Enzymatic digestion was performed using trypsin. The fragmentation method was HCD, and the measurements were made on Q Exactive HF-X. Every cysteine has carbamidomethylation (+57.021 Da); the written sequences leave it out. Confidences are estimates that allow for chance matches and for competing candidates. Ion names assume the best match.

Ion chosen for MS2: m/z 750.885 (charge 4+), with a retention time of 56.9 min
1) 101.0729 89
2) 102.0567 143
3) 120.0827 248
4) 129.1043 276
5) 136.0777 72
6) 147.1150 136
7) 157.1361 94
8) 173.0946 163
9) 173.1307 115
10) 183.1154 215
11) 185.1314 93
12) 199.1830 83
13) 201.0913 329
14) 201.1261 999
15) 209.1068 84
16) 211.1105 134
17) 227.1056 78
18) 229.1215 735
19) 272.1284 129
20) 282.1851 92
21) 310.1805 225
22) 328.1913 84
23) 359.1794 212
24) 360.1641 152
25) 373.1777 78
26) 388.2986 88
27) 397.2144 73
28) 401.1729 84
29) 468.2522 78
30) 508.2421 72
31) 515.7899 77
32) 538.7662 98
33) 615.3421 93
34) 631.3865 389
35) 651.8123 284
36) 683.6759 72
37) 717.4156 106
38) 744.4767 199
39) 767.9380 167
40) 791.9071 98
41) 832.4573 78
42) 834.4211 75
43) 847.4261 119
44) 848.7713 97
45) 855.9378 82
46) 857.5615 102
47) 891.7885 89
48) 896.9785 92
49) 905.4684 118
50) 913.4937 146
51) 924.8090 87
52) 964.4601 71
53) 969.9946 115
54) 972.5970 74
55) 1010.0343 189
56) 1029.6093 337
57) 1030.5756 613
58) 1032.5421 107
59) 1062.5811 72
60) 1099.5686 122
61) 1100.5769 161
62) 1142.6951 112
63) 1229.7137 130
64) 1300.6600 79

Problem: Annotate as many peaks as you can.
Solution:
102.0567  a1
120.0827  immonium F
129.1043  y1-H2O
136.0777  immonium Y
147.1150  y1
201.1261  a2
211.1105  b2-H2O
227.1056  int. PE
229.1215  b2
310.1805  b3-H2O
328.1913  b3
373.1777  int. SLGD
388.2986  y3
631.3865  y6
717.4156  y14²⁺
744.4767  y7
767.9380  y15²⁺
832.4573  y16²⁺
848.7713  y23³⁺
857.5615  y8
891.7885  y24³⁺
896.9785  y17²⁺
924.8090  y25³⁺
964.4601  b8-H2O
972.5970  y9
1010.0343  y19²⁺
1029.6093  y10
1142.6951  y11

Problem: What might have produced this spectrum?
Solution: EVVESYKM(+15.99)PEEETGFSLGDLLGADKLK
Estimated confidence: 0.99
Next best: nothing close
Likely co-fragmented peptide: AEAEWNALFASYK (2+, m/z 750.37): b2 201.0913, b3 272.1284, y3 397.2144, b4 401.1729, y4 468.2522, y8 913.4937, y9 1099.5686